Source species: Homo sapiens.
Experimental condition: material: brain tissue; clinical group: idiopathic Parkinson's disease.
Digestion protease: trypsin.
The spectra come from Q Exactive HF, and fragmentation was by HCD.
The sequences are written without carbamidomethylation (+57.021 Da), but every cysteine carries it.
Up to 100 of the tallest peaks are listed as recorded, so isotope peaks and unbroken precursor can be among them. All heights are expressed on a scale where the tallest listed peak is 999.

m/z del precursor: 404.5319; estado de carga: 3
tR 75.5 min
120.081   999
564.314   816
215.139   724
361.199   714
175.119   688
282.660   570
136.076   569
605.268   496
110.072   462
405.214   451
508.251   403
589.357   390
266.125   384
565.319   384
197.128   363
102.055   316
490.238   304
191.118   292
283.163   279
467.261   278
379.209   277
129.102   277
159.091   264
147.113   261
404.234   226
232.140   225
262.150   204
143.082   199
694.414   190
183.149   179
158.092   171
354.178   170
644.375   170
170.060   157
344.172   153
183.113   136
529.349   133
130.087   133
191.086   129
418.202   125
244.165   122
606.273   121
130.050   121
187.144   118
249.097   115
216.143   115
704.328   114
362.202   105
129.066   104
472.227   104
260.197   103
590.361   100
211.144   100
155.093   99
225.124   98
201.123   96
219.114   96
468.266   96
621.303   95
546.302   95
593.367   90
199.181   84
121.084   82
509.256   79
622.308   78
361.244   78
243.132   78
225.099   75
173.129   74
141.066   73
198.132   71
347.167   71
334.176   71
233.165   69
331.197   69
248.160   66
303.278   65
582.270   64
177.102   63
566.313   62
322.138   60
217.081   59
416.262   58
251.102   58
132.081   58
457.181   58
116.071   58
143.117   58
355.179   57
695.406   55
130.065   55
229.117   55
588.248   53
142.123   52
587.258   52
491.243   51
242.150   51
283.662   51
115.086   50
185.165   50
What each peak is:
- 175.12: y(1) +R
- 361.20: y(2) +W
- 490.24: y(3) +E
- 605.27: y(4) +D
- 266.13: b(2) +HQ
- 379.21: b(3) +L
- 508.25: b(4) +E
- 158.09: y(1)-NH3
- 344.17: y(2)-NH3
- 472.23: y(3)-H2O
- 587.26: y(4)-H2O
- 249.10: b(2)-NH3
- 102.06: imm. E
- 110.07: imm. H
- 159.09: imm. W
- 362.20: y(2) M+1
- 491.24: y(3) M+1
- 509.26: b(4) M+1
- 606.27: y(4) M+1
Best hit: HQLEVDEWR
Est. probability: 99%
PTMs: none | Formula: C53H78N16O17 | Intensity explained: 29% | Bond coverage: 7 of 8 | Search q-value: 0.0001 | Taxon: Homo sapiens | Observed mass: 1210.574 Da | Residues whose order the peaks leave open: H1-Q2